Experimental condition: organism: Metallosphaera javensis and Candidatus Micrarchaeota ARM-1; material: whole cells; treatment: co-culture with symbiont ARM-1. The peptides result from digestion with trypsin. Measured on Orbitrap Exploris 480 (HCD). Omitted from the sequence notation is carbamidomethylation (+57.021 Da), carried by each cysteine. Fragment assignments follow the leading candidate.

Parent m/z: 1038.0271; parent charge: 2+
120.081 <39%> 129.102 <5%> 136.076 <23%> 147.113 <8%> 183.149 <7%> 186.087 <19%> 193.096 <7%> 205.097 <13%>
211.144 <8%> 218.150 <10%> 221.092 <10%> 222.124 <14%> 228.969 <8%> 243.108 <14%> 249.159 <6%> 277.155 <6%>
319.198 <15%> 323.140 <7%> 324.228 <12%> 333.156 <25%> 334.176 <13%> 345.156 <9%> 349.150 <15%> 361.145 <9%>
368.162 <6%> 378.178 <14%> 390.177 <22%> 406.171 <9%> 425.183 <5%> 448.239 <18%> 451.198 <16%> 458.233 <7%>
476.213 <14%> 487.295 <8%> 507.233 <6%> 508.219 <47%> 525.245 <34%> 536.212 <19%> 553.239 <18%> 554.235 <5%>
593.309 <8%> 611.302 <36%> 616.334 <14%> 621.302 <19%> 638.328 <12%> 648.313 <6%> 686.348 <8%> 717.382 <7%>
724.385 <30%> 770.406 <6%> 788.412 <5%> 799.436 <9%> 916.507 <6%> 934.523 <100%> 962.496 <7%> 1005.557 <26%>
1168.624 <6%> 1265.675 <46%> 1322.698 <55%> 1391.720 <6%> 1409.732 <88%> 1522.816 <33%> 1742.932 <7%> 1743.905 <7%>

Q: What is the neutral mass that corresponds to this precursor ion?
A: It comes to 2074.040 Da, via (m/z − 1.00728) × 2.

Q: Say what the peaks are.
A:
* 120.081 = immonium F
* 129.102 = y1-H2O
* 136.076 = immonium Y
* 147.113 = y1
* 183.149 = internal PI-CO
* 186.087 = internal GQ
* 193.096 = internal GY-CO
* 205.097 = b2
* 211.144 = internal PI
* 218.150 = y2
* 221.092 = internal GY
* 243.108 = internal GQG
* 249.159 = internal YI-CO
* 277.155 = internal YI
* 319.198 = y3
* 324.228 = internal PIL
* 333.156 = b3
* 334.176 = internal GYI
* 349.150 = internal QGY
* 390.177 = b4
* 406.171 = internal GQGY
* 448.239 = y4
* 525.245 = a5
* 536.212 = b5-NH3
* 553.239 = b5
* 611.302 = y5
* 616.334 = internal PILYE
* 648.313 = b6-H2O
* 717.382 = internal PILYET
* 724.385 = y6
* 916.507 = y8-H2O
* 934.523 = y8
* 1005.557 = y9
* 1168.624 = y10
* 1265.675 = y11
* 1322.698 = y12
* 1391.720 = y13-H2O
* 1409.732 = y13
* 1522.816 = y14

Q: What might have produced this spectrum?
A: FGQGYISGPYAPILYETAK (0.99)